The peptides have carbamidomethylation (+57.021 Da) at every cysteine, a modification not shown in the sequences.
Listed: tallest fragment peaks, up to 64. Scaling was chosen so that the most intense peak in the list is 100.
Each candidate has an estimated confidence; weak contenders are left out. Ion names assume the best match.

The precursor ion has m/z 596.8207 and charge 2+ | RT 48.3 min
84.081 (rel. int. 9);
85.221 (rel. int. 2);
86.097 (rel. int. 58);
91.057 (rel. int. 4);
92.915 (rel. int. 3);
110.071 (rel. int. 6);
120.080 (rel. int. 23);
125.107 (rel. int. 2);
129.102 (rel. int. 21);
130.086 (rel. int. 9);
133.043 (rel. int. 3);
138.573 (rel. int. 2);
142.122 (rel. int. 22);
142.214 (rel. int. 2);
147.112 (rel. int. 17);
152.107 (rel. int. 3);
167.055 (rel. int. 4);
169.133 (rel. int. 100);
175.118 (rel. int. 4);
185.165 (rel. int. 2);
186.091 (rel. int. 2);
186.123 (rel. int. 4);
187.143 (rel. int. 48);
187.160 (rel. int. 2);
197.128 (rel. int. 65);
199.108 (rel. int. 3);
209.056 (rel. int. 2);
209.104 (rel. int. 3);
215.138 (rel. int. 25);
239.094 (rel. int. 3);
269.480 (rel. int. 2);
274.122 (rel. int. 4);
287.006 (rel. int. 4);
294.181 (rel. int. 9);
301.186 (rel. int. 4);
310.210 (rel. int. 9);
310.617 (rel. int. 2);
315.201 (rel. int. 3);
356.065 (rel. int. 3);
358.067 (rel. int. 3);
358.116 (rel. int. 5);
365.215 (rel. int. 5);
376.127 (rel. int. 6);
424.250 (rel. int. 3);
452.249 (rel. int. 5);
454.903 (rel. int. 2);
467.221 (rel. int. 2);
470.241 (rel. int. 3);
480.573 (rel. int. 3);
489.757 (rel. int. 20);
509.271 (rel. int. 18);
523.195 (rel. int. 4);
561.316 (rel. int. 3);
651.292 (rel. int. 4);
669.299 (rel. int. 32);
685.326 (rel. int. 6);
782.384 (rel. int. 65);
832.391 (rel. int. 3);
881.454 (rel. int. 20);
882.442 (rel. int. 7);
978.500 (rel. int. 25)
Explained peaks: 147.112 y1 +K, 294.181 y2 +F, 365.215 y3 +A, 452.249 y4 +S, 509.271 y5 +G, 669.299 y6 +C, 782.384 y7 +I, 881.454 y8 +V, 978.500 y9 +P, 489.757 y9(2+), 215.138 b2 +IT, 129.102 y1-18, 130.086 y1-17, 651.292 y6-18, 197.128 b2-18, 187.143 a2, 199.108 internal-TP, 274.122 internal-IC, 310.210 internal-PVI, 376.127 internal-CGSA, 470.241 internal-PVIC, 84.081 imm(K-17), 86.097 imm(L/I), 120.080 imm(F), 133.043 imm(C(cam))
Plausible peptides: {"ITPVICGSAFK": "firm, 99%"}
PTMs: only the fixed ones
Monoisotopic mass: 1191.6322 Da
Error: -4.5 ppm
Intensity explained: 69%
Cleavages seen: 9 of 10
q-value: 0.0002
Taxon: Nitrospira moscoviensis
Neutral mass: 1191.627 Da

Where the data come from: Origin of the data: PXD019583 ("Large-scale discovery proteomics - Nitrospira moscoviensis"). Derived from Nitrospira moscoviensis. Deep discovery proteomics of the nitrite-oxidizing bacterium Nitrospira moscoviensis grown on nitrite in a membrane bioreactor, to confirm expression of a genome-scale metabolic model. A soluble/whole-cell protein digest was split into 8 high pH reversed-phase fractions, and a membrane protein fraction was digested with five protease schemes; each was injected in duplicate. Recorded for this sample: run type: fraction series; strain: M-1; genome: NZ_CP011801.1; material: cells; medium: NOB mineral salts medium with nitrite; setting: membrane bioreactor, steady state; extract: soluble protein fraction, high pH reversed-phase fractionated; fraction: high pH fraction 7. The proteins underwent trypsin digestion. The peptides were measured on Q Exactive.